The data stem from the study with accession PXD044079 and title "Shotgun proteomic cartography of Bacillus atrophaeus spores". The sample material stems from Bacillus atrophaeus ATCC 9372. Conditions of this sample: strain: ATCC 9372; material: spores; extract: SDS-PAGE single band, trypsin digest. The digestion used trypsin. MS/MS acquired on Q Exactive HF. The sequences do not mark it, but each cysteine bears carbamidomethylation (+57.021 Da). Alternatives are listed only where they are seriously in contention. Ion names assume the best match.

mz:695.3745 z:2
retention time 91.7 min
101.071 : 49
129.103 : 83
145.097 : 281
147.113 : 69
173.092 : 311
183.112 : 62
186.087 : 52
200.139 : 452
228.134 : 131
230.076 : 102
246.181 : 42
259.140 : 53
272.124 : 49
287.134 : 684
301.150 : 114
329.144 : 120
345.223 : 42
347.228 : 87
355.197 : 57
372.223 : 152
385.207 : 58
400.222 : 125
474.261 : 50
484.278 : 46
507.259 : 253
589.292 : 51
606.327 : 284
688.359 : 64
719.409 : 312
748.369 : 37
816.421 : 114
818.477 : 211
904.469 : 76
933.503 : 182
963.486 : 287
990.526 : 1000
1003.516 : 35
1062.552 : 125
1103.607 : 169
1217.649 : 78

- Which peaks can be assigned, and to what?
  147.11 -> y1, 246.18 -> y2, 347.23 -> y3, 507.26 -> y4, 606.33 -> y5, 719.41 -> y6, 818.48 -> y7, 933.50 -> y8, 990.53 -> y9, 1103.61 -> y10, 1217.65 -> y11, 173.09 -> b2, 287.13 -> b3, 400.22 -> b4, 129.10 -> y1-H2O, 145.10 -> a2, 259.14 -> a3, 372.22 -> a4, 186.09 -> internal AN, 200.14 -> internal NI-CO, 228.13 -> internal NI, 272.12 -> internal GDV, 385.21 -> internal IGDV

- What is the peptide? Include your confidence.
    TANIGDVIVCTVK, probability 99%

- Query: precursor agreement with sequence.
  The calculated m/z is 695.3740, so the error is +0.8 ppm.

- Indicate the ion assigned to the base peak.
  m/z: 990.526 | Ion: y9 | Description: the last 9 residues (GDVIVCTVK), charge 1+

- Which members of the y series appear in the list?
  y1, y2, y3, y4, y5, y6, y7, y8, y9, y10 and y11.